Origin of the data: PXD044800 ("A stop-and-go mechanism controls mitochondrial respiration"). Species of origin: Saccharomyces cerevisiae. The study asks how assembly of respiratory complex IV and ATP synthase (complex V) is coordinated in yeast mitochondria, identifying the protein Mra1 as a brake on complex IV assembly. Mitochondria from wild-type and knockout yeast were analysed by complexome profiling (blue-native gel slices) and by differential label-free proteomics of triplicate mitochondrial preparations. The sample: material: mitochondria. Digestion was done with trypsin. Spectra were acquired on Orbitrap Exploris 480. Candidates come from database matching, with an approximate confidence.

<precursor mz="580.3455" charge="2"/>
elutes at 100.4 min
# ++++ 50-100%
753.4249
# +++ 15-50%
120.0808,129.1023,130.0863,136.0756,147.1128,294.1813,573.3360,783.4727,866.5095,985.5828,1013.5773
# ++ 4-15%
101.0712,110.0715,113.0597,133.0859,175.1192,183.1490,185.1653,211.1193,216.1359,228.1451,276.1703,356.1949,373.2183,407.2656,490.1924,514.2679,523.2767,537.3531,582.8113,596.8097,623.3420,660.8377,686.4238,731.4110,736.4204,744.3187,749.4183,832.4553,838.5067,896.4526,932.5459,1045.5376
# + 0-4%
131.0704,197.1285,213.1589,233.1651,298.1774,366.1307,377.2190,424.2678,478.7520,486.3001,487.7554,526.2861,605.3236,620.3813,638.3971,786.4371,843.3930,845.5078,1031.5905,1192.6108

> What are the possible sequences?
ARPVITDLFK
ID confidence: 99%
Next best: -

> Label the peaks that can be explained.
{"147.1128": "y1", "294.1813": "y2", "407.2656": "y3", "623.3420": "y5", "736.4204": "y6", "932.5459": "y8", "228.1451": "b2", "424.2678": "b4", "537.3531": "b5", "638.3971": "b6", "753.4249": "b7", "377.2190": "b7++", "866.5095": "b8", "1013.5773": "b9", "129.1023": "y1-H2O", "130.0863": "y1-NH3", "276.1703": "y2-H2O", "605.3236": "y5-H2O", "211.1193": "b2-NH3", "985.5828": "a9", "185.1653": "VI-CO internal", "197.1285": "PV internal", "213.1589": "VI internal", "526.2861": "PVITD internal", "120.0808": "Imm-F"}

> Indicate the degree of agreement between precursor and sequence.
The calculated m/z is 580.3453, so the error is +0.3 ppm.

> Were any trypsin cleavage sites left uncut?
Missed cleavages: none.

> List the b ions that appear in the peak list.
b2, b4, b5, b6, b7, b8 and b9.

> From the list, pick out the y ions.
y1, y2, y3, y5, y6 and y8.